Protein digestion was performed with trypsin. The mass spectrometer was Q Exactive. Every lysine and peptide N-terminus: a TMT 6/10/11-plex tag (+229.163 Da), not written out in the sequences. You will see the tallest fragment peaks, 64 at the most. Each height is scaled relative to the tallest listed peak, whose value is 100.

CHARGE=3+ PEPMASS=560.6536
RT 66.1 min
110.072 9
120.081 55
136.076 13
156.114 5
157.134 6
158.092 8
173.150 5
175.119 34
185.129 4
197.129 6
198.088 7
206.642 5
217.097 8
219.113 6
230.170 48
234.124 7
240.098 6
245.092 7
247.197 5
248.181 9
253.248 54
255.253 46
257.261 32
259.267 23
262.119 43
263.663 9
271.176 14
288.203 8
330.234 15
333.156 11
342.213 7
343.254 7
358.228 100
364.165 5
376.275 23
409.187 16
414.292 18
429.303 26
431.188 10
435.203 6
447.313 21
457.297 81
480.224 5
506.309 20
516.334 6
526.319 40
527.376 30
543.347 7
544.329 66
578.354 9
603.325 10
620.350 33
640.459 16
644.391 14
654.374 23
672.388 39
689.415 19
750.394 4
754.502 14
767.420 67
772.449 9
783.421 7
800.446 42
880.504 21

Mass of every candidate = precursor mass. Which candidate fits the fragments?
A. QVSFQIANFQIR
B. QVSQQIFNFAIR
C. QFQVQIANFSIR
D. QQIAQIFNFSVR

B = QVSQQIFNFAIR.

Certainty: 0.99
Ions assigned:
imm F	120.081
int AI-CO	157.134
y1-NH3	158.092
y1	175.119
int AI	185.129
int FA	219.113
whole tag	230.170
int FN-CO	234.124
int FN	262.119
y2-NH3	271.176
y2	288.203
a1	330.234
int NFA	333.156
y3-NH3	342.213
b1	358.228
int FNF	409.187
a2	429.303
b2	457.297
int FNFA	480.224
y4	506.309
a3	516.334
b3-H2O	526.319
b3	544.329
y5-NH3	603.325
y5	620.350
a4	644.391
b4-H2O	654.374
b4	672.388
y6-NH3	750.394
y6	767.420
a5	772.449
b5-NH3	783.421
b5	800.446
y7	880.504